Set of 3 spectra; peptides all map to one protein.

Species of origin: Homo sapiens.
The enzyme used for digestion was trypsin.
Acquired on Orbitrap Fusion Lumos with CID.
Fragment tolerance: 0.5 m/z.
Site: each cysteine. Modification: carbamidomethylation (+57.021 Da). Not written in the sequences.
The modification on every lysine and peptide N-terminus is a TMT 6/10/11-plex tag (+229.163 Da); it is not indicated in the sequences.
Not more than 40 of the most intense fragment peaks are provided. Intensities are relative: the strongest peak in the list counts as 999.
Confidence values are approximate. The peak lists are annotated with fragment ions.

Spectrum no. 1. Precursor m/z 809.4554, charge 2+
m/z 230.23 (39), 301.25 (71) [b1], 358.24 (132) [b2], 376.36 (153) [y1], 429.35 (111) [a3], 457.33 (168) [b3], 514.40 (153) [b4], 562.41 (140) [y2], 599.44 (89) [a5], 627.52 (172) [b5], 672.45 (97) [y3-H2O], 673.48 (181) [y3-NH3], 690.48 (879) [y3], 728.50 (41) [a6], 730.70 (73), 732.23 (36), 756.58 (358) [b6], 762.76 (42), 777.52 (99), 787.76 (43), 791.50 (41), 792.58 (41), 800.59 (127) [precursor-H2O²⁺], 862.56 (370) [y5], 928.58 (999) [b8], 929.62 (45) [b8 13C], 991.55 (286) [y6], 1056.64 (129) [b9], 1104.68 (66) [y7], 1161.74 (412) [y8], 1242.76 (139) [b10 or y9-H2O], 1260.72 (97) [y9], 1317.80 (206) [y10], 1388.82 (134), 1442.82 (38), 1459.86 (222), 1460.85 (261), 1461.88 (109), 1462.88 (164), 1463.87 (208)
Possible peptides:
  AGVGIEGDQWK [confident]

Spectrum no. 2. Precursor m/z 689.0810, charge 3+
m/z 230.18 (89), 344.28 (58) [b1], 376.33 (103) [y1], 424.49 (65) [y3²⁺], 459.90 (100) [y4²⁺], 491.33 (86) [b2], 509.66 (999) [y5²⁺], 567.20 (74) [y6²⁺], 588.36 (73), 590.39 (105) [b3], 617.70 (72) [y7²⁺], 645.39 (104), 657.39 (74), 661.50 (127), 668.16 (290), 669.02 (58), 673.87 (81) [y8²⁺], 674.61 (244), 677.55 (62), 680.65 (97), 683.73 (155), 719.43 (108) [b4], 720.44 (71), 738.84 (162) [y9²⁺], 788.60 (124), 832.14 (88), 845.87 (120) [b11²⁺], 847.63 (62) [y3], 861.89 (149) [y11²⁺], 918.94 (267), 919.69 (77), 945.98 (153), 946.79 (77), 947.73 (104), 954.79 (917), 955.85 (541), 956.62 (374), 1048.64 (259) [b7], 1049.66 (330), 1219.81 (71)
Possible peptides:
  NFVELTDVANKK [confident]

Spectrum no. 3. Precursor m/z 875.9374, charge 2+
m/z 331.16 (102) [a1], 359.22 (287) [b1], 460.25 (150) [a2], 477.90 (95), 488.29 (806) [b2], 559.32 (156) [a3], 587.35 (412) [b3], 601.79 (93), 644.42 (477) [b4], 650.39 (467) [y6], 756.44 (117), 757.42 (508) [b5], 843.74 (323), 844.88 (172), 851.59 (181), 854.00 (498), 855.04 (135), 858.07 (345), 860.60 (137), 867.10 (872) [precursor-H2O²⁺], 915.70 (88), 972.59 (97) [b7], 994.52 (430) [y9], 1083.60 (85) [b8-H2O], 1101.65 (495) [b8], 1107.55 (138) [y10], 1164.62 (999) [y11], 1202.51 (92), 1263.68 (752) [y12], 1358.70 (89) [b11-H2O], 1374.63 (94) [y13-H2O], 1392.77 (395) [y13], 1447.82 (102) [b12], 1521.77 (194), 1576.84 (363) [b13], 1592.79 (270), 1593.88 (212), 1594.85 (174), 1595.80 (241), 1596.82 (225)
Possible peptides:
  EEVGINTETSSAER [confident]

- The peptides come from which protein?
  Bifunctional 3'-5' exonuclease/ATP-dependent helicase WRN (WRN, Q14191).

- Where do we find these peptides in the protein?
  AGVGIEGDQWK (136-146), NFVELTDVANKK (157-168), EEVGINTETSSAER (1390-1403).

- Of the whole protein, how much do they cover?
  They cover 3% of the protein, 37 of its 1432 residues.